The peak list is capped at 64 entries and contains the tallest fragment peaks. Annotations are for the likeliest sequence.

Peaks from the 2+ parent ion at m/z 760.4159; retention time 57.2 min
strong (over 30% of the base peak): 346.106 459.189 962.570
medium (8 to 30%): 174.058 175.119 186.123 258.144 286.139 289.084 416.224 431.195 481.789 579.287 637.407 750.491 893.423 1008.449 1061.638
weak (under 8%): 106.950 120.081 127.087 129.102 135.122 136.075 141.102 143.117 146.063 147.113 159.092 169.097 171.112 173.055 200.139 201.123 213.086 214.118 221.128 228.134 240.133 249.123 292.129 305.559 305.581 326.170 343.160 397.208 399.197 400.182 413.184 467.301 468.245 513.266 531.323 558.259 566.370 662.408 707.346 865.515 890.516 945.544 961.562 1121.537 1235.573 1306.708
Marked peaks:
147.113  y_1
662.408  y_6
890.516  y_8
1306.708  y_12
214.118  b_2
129.102  y_1-H2O
186.123  a_2
Sequences that fit:
  NVTDSLDLTTLSIK (prob. 35%)

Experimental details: Sample from Mus musculus. Sample conditions: treatment: pulsed SILAC heavy lysine diet. Digestion: trypsin. Fragmented by HCD.